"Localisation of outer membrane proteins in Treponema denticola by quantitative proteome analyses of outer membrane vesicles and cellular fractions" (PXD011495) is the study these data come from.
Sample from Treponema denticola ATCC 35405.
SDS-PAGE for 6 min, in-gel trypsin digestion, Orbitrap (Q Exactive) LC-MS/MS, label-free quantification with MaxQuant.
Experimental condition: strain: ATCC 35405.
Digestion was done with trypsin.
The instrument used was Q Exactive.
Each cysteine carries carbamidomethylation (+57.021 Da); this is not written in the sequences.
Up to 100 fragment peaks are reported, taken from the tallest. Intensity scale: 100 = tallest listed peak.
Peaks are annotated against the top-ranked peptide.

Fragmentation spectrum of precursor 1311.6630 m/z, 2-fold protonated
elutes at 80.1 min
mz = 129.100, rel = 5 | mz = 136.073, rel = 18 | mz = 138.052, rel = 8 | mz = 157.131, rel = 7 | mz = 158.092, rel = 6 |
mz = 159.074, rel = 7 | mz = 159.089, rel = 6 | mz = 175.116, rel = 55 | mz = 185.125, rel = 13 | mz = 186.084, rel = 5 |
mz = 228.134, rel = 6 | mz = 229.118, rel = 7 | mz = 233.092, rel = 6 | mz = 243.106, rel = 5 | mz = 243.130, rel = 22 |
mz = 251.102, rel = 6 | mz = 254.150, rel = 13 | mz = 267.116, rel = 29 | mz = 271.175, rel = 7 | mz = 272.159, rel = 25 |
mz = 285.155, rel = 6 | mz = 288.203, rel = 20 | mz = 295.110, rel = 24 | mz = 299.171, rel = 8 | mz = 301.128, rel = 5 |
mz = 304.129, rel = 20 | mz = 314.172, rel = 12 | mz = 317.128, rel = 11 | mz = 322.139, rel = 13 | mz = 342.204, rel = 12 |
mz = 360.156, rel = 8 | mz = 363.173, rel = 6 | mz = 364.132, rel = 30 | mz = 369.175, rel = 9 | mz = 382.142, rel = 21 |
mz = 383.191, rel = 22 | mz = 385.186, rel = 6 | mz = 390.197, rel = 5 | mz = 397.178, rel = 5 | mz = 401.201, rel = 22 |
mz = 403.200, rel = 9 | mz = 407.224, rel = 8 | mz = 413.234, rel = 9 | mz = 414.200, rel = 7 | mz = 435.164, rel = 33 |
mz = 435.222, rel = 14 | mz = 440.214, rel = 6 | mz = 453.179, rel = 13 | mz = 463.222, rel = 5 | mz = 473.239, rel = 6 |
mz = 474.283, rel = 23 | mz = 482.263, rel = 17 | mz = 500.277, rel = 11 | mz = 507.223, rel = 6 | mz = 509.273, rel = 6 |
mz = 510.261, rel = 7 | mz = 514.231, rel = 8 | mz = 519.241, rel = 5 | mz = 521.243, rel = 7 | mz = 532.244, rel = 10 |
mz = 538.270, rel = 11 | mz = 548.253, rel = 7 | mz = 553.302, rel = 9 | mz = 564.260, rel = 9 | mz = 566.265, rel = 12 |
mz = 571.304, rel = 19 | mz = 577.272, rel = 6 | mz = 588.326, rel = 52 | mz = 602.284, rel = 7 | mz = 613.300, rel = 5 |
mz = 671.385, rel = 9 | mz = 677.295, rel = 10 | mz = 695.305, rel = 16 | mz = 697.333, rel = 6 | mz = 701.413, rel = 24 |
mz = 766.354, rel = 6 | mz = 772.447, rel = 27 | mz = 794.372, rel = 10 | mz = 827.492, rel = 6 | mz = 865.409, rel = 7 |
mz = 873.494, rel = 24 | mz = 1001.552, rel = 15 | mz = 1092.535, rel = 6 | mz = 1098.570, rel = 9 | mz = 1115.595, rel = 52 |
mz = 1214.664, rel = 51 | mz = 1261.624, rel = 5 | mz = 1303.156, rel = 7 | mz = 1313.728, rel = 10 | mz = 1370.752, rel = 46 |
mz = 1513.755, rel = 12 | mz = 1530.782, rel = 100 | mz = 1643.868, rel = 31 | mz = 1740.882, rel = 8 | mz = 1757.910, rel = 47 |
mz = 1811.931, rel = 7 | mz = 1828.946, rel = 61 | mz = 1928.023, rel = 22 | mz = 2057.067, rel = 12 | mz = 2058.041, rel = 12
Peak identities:
  1530.782 y13
  1828.946 y16
  175.116 y1
  588.326 y4
  1115.595 y9
  1214.664 y10
  1757.910 y15
  1370.752 y12
  435.164 b4-H2O
  1643.868 y14
  364.132 b3-H2O
  267.116 a2
  772.447 y6
  272.159 int(SAL)
  295.110 b2
  873.494 y7
  701.413 y5
  474.283 y3
  401.201 int(SALE)
  1928.023 y17
  382.142 b3
  304.129 int(YSA-H2O)
  288.203 y2
  571.304 y4-NH3
  136.073 imm Y
  695.305 b6
  1001.552 y8
  435.222 int(YSAL)
  322.139 int(YSA)
  453.179 b4
  254.150 int(SAL-H2O)
  566.265 b5
  2057.067 y18
  1513.755 y13-NH3
  342.204 int(LEV)
  314.172 int(ALE)
  538.270 a5
  317.128 int(CGV)
  677.295 b6-H2O
  794.372 b7
  1313.728 y11
  1098.570 y9-NH3
  1740.882 y15-NH3
  299.171 int(ANI)
  1811.931 y16-NH3
  1303.156 precursor-NH3^2+
  865.409 b8
  229.118 int(EV)
  548.253 b5-H2O
  271.175 y2-NH3
  414.200 int(EVAN)
  228.134 int(NI)
  233.092 int(YS-H2O)
  1092.535 b10
  251.102 int(YS)
  285.155 int(VAN)
  158.092 y1-NH3
  159.089 imm W
  301.128 int(NW)
Assignment: MYSALEVANICGVVNQTAINWIR 99%
Mods: only the fixed ones | Formula: C115H184N32O34S2 | Calculated monoisotopic mass: 2621.3094 Da | Explained intensity: 78% | Bond coverage: 21 of 22 | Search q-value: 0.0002 | Observed mass: 2621.311 Da | Stretches of unproven order: M1-Y2